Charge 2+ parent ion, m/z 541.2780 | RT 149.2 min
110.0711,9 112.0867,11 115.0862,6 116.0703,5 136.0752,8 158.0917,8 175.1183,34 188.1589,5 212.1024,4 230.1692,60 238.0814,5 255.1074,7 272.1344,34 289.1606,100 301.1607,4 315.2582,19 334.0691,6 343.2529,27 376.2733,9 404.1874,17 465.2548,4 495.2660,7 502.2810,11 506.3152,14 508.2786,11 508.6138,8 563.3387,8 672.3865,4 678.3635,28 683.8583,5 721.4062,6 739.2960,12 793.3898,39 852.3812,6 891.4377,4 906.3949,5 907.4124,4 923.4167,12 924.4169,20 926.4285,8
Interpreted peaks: y1 (175.1183), y2 (289.1606), y3 (404.1874), y6 (739.2960), b1 (343.2529), b2 (506.3152), b3 (563.3387), b4 (678.3635), b5 (793.3898), y1-NH3 (158.0917), y2-NH3 (272.1344), a1 (315.2582), imm R-NH3 (112.0867), imm Y (136.0752), tag ion (230.1692)
Proposed peptide: [+229.1629]-LYGDDNR (0.99)
Modifications: a TMT 6/10/11-plex tag on the N-terminus
Formula: C43[13C]4H73N12[15N]O16
Calculated mass: 1080.5403 Da
Precursor error: +1.1 ppm
Intensity explained: 71%
Bonds covered: 6 of 6
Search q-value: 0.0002
Measured neutral mass: 1080.541 Da
Order not shown by the fragments: none

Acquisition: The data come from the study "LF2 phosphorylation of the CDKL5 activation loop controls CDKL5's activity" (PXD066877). Organism of origin: Chlamydomonas reinhardtii. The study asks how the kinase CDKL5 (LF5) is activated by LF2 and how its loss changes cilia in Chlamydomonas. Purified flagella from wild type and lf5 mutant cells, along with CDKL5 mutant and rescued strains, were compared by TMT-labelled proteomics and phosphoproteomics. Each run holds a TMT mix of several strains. Sample details: method: TMT 6-plex, Q Exactive Plus. Enzyme: trypsin. Fragmentation was carried out by HCD.